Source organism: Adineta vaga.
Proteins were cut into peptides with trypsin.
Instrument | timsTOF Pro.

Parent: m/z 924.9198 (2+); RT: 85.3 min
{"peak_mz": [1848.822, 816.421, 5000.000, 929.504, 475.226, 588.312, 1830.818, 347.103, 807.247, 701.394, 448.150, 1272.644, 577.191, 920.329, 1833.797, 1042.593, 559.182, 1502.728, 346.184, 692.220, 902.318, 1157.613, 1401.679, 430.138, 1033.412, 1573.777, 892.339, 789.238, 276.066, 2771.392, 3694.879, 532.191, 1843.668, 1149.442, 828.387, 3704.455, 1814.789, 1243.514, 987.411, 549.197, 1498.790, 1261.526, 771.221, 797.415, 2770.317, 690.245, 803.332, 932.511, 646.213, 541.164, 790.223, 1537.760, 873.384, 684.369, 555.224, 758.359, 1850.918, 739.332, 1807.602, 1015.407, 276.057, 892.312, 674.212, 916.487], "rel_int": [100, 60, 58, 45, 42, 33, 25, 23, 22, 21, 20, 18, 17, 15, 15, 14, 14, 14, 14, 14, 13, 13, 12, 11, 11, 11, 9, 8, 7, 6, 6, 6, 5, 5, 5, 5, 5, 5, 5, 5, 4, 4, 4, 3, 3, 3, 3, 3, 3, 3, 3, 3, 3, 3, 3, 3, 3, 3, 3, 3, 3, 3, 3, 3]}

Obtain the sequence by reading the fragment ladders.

The precursor, m/z 924.9198 with charge state 2+, has neutral mass 1847.825 Da.

The y series is read from the C-terminus and starts from water plus a proton (19.018):
y(n) 346.184: +327.166 = a gap of unknown composition
y(n) 475.226: +129.042 = E
y(n) 588.312: +113.086 = L/I
y(n) 701.394: +113.082 = L/I
y(n) 816.421: +115.027 = D
y(n) 929.504: +113.083 = L/I
y(n) 1042.593: +113.089 = L/I
y(n) 1157.613: +115.020 = D
y(n) 1272.644: +115.031 = D
y(n) 1401.679: +129.035 = E
y(n) 1502.728: +101.049 = T
y(n) 1573.777: +71.049 = A
Intact peptide (MH+) less the final y ion: 275.06 = possibly C(+57.02) + D

The b ladder begins at 1.007 (a proton) and is read from the N-terminus:
b2 276.066: +275.059 = possibly C(+57.02) + D
b3 347.103: +71.037 = A
b4 448.150: +101.047 = T
b5 577.191: +129.041 = E
b6 692.220: +115.029 = D
b7 807.247: +115.027 = D
b8 920.329: +113.082 = L/I
b9 1033.412: +113.083 = L/I
b11 1261.526: +228.114 = possibly D + L/I, or E + V

From these steps alone: <275.059>ATEDDLLDLLE<327.166>. Leu and Ile weigh the same, so both are written L.

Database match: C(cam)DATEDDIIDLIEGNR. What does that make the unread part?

275.059: C(cam)D, 275.058 by calculation
327.166: GNR, 327.166 by calculation
The whole peptide comes to 1847.821 Da, against 1847.825 measured.

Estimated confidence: very strong, 99%
Annotation: 276.066 b2; 346.184 y3; 347.103 b3; 430.138 b4-H2O; 448.150 b4; 475.226 y4; 549.197 a5; 559.182 b5-H2O; 577.191 b5; 588.312 y5; 674.212 b6-H2O; 684.369 y6-NH3; 692.220 b6; 701.394 y6; 789.238 b7-H2O; 807.247 b7; 816.421 y7; 892.339 a8; 902.318 b8-H2O; 920.329 b8; 929.504 y8; 1015.407 b9-H2O; 1033.412 b9; 1042.593 y9; 1157.613 y10; 1243.514 b11-H2O; 1261.526 b11; 1272.644 y11; 1401.679 y12; 1502.728 y13; 1573.777 y14; 1848.822 prec